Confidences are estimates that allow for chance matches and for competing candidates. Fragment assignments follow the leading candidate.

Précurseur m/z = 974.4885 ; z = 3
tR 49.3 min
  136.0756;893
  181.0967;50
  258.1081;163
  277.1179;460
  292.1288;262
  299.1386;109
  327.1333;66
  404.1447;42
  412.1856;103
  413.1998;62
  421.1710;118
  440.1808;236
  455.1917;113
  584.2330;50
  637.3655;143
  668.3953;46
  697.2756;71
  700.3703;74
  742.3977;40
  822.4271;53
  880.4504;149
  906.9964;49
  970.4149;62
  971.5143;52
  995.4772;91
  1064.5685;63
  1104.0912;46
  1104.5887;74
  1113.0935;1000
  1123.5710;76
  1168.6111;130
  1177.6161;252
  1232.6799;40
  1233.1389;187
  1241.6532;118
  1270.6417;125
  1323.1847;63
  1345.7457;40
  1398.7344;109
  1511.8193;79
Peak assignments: y19++ = 1113.09 | immonium Y = 136.08 | b2 = 277.12 | internal-YQ = 292.13 | y20++ = 1177.62 | b3 = 440.18 | y21-NH3++ = 1233.14 | internal-QE = 258.11 | y7 = 880.45 | y5 = 637.37 | y20-H2O++ = 1168.61 | y10 = 1270.64 | y21++ = 1241.65 | internal-YQE = 421.17 | internal-YYQ = 455.19 | y11 = 1398.73 | internal-YY-CO = 299.14 | a3 = 412.19 | y8 = 995.48 | y12 = 1511.82 | y9 = 1123.57 | y19-NH3++ = 1104.59 | b5 = 697.28 | internal-YY = 327.13 | y18++ = 1064.57 | y22++ = 1323.18 | internal-EPSV = 413.20 | y16++ = 971.51 | internal-YYQE = 584.23 | y15++ = 907.00 | y19-H2O++ = 1104.09
First choice: (ac)-AYYQEPSVETSIIKFKDQDFTTLR, very strong, 99%
Formula: C133H201N31O43
Monoisotopic mass: 2920.4495 Da
Mass error: -2.0 ppm
Explained intensity: 92%
Cleavages seen: 14 of 23
Stretches of unproven order: A1-Y2, S7-V8, T10-I12, Q18-D19, F20-R24

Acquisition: The sample analysed here came from Homo sapiens. Proteins were proteolysed with trypsin. Frag. method: HCD.